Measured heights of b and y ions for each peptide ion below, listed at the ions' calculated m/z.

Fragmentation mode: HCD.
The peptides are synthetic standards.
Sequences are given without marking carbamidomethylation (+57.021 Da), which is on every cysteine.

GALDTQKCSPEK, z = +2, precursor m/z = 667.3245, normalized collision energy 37
129.07 32 b2
147.11 52 y1
242.15 34 b3
276.16 18 y2
357.18 22 b4
373.21 100 y3
374.69 2 y6++
438.72 3 y7++
458.22 20 b5
460.24 58 y4
489.24 28 y8++
529.75 2 b10++
546.75 28 y9++
586.28 7 b6
603.30 26 y10++
620.27 85 y5
638.81 8 y11++
714.38 2 b7
748.37 72 y6
874.41 7 b8
876.42 26 y7
961.44 14 b9
977.47 49 y8
1058.49 1 b10
1092.50 58 y9
1187.54 4 b11
1205.58 10 y10

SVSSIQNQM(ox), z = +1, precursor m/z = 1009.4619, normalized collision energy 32
166.05 37 y1
187.11 71 b2
274.14 34 b3
294.11 88 y2
361.17 39 b4
408.15 100 y3
474.26 34 b5
536.21 58 y4
602.31 20 b6
716.36 18 b7

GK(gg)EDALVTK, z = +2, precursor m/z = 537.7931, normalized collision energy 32
147.11 14 y1
248.16 46 y2
300.17 17 b2
347.23 20 y3
429.21 15 b3
460.31 8 y4
509.28 36 y8++
531.35 15 y5
544.24 2 b4
615.27 4 b5
646.38 30 y6
728.36 10 b6
775.42 100 y7
827.43 8 b7
928.47 2 b8

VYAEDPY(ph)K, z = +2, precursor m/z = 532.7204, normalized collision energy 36
147.11 6 y1
263.14 15 b2
334.18 2 b3
390.14 10 y2
487.20 100 y3
602.22 16 y4
731.26 6 y5
802.30 29 y6
965.37 7 y7

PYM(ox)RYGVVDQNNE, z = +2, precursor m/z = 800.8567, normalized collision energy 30
261.12 15 b2
262.10 42 y2
376.15 36 y3
491.74 12 b8++
549.26 62 b9++
564.26 24 b4
613.29 32 b10++
670.31 51 b11++
670.80 40 y11++
727.32 53 b5
784.34 17 b6
883.41 60 b7
982.48 100 b8
1097.51 72 b9
1225.57 37 b10
1339.61 26 b11
1340.59 24 y11

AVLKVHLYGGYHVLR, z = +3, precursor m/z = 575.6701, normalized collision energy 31
171.11 42 b2
175.12 39 y1
262.67 19 y4++
284.20 8 b3
288.20 15 y2
324.71 22 b6++
344.20 8 y5++
381.26 10 b7++
387.27 17 y3
401.22 15 y7++
482.75 24 y8++
511.36 6 b5
524.33 22 y4
539.30 18 y9++
607.83 56 y10++
648.42 40 b6
657.36 38 y11++
669.87 7 b12++
721.41 48 y12++
744.42 13 y6
761.50 6 b7
777.95 100 y13++
801.44 71 y7
964.50 71 y8
1077.58 26 y9
1214.64 11 y10

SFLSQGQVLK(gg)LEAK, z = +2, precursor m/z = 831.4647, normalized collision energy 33
147.11 12 y1
218.15 27 y2
235.11 100 b2
347.19 16 y3
348.19 34 b3
435.22 10 b4
460.28 37 y4
550.33 3 y9++
563.28 4 b5
620.30 3 b6
657.87 7 y11++
702.41 44 y5
714.41 6 y12++
748.36 2 b7
815.50 58 y6
847.43 5 b8
914.57 35 y7
960.51 3 b9
1042.63 13 y8
1099.65 90 y9
1202.65 3 b10
1227.71 19 y10
1314.74 47 y11
1315.74 17 b11
1427.82 10 y12

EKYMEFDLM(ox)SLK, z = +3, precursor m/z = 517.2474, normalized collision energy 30
147.11 21 y1
258.14 8 b2
260.20 9 y2
304.18 15 y5++
347.23 31 y3
361.69 1 y6++
421.21 7 b3
435.23 8 y7++
494.26 60 y4
552.25 14 b4
607.35 67 y5
681.29 21 b5
710.85 2 y11++
722.38 100 y6
869.44 35 y7
943.39 12 b7
998.49 5 y8

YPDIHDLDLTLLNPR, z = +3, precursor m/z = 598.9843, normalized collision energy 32
175.12 6 y1
250.15 1 y4++
261.12 5 b2
272.17 21 y2
306.70 2 y5++
313.65 2 b5++
357.22 1 y6++
371.16 8 b6++
376.15 3 b3
386.21 38 y3
427.71 2 b7++
485.22 28 b8++
489.23 2 b4
499.30 100 y4
541.76 2 b9++
592.29 3 b10++
612.38 72 y5
626.29 5 b5
653.86 11 y11++
713.43 63 y6
741.32 10 b6
767.91 4 y13++
816.44 18 y14++
826.51 15 y7
854.40 4 b7
941.54 17 y8
969.43 26 b8
1054.63 6 y9
1082.52 8 b9
1169.65 9 y10
1183.56 5 b10
1296.65 1 b11
1306.71 2 y11